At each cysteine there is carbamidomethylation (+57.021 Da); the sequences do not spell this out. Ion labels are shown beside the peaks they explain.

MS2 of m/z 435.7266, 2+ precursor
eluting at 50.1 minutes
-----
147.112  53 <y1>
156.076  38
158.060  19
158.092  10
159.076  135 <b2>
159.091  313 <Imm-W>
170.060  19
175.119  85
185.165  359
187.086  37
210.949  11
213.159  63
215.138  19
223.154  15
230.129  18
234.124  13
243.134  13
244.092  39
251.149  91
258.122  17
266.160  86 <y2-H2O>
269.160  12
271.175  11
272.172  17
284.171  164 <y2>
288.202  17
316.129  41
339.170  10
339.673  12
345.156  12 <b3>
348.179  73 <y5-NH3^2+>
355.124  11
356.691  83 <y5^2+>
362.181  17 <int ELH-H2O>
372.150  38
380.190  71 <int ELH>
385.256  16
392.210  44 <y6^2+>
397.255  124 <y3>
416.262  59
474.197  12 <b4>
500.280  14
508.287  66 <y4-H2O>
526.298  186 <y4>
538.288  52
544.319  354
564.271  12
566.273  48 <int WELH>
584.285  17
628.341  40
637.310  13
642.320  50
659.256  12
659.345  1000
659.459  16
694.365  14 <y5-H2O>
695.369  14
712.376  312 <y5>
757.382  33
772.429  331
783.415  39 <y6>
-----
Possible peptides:
1) SAWELHK: 0.99
Modified residues: none | Molecular formula: C40H59N11O11 | Theoretical neutral mass: 869.4396 Da | Intensity explained: 38% | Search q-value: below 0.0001 | Protein's organism: Bdellovibrio bacteriovorus | Order taken from the database: none

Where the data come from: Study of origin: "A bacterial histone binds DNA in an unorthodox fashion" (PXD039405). The sample: organism: Bdellovibrio bacteriovorus; material: cells; extract: whole cell extract; method: Q Exactive, HCD, 120 min gradient. Proteins were cut into peptides with trypsin. Fragmentation by HCD.